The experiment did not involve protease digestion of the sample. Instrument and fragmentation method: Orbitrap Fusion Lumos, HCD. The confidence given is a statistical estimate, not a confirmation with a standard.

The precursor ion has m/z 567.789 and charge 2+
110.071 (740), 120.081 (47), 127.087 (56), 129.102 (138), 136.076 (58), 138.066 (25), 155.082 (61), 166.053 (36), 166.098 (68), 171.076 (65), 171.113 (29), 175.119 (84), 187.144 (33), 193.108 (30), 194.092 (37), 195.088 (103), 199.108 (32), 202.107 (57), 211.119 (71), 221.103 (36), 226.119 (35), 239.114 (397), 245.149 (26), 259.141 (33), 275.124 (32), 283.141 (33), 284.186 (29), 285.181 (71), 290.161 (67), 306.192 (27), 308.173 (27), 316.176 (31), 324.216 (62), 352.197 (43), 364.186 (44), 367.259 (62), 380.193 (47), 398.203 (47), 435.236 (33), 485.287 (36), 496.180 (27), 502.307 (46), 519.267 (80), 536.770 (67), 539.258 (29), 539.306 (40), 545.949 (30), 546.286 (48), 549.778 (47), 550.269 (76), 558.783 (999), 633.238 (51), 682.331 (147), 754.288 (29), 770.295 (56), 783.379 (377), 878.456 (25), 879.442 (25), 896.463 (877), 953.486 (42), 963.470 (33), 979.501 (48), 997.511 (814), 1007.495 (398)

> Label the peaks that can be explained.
{"175.12": "y1", "519.27": "y4", "682.33": "y5", "783.38": "y6", "896.46": "y7", "997.51": "y8", "239.11": "b2", "352.20": "b3", "259.14": "y2-NH3", "878.46": "y7-H2O", "879.44": "y7-NH3", "979.50": "y8-H2O", "221.10": "b2-H2O", "435.24": "b4-H2O", "211.12": "a2", "558.78": "precursor-H2O 2+", "110.07": "imm H", "136.08": "imm Y"}

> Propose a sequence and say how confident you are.
HTLTYGWTR [confident, 99%]

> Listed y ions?
y1, y4, y5, y6, y7 and y8.

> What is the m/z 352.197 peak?
The annotation at m/z 352.197 is b3, which stands for the first 3 residues (HTL), charge 1+.

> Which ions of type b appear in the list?
b2 and b3.